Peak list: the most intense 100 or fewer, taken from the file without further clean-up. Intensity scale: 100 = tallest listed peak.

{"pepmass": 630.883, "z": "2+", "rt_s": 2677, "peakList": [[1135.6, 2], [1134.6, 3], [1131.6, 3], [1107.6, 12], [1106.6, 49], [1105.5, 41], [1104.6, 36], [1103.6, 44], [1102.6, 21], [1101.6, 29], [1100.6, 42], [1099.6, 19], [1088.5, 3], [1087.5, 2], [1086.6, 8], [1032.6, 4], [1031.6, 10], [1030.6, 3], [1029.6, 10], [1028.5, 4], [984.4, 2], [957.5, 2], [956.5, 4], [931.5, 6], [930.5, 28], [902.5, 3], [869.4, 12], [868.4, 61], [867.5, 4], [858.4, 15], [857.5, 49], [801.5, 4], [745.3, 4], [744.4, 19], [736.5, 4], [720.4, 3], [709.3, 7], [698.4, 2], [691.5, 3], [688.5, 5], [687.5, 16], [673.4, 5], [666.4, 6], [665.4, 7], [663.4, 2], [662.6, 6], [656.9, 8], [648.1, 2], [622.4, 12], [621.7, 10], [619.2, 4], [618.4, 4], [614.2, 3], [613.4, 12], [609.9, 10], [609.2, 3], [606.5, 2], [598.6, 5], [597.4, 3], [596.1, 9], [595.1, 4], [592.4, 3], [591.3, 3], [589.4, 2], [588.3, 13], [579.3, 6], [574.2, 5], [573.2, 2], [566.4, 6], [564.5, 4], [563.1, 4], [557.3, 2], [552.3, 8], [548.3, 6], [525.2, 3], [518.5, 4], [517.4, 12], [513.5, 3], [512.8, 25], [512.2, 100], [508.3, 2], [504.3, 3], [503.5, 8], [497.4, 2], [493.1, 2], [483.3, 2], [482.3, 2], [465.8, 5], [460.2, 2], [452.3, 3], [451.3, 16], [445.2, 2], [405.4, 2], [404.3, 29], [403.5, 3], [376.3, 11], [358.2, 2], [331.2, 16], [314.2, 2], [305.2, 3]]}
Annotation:
y3-NH3	314.2
y3	331.2
a1	376.3
b1	404.3
b1 iso1	405.4
y4	460.2
b2	517.4
b2 iso1	518.5
y5-NH3	557.3
b3	588.3
b3 iso1	589.4
precursor-H2O 2+	621.7
y6	673.4
b4	687.5
b4 iso1	688.5
y7	744.4
y7 iso1	745.3
b5	801.5
y8	857.5
y8 iso1	858.4
b6	930.5
b6 iso1	931.5
b7	1029.6
b7 iso1	1030.6
b8	1086.6
b8 iso1	1087.5
Plausible peptides:
1) (tmtpro)-VIAVNEVGR 0.99
Modifications: a TMTpro tag on the N-terminus
Theoretical neutral mass: 1259.7522 Da
Matched intensity: 27%
Bonds covered: 8 of 8
From protein: Neural cell adhesion molecule L1-like protein (CHL1, O00533)
Location: 686-694
Measured neutral mass: 1259.751 Da

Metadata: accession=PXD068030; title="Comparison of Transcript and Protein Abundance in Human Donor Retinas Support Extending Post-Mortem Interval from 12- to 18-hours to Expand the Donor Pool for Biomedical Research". The sample comes from Homo sapiens. Conditions of this sample: material: retina (macular punch inferior to fovea); mixed in multiplex: post-mortem interval 12 h and 18 h, 7 donors; fraction: high pH fraction 22% acetonitrile. The peptides result from digestion with trypsin. Spectra were acquired by CID fragmentation; the instrument was Orbitrap Eclipse. Fragment m/z values are accurate only to about 0.5.